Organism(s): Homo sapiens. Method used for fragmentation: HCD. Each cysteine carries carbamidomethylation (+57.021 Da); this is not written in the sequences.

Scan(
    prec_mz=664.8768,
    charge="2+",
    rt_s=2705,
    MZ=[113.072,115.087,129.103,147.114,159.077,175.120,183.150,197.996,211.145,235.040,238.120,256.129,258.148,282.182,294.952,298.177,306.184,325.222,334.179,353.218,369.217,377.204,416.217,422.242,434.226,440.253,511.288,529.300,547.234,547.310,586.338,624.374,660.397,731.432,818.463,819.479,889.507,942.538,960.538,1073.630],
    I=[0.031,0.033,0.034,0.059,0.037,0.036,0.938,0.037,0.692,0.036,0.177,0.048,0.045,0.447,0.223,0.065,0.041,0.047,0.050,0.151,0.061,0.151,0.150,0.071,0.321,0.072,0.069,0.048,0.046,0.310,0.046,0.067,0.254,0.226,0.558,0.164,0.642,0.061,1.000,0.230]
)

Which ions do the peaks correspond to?
960.538  y10
183.150  internal-PL-CO
211.145  internal-PL
889.507  y9
818.463  y8
282.182  internal-PLA
434.226  y4
547.310  y5
660.397  y6
1073.630  y11
731.432  y7
238.120  b3-H2O
353.218  internal-PLAA
377.204  y3
416.217  y4-H2O
440.253  b5
422.242  b5-H2O
511.288  b6
298.177  internal-SPL
942.538  y10-H2O
369.217  b4
147.114  y1
256.129  b3
529.300  y5-H2O
258.148  y2-H2O
159.077  b2
129.103  y1-H2O

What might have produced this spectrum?
ASPLAASAILGTEK
How sure: 99%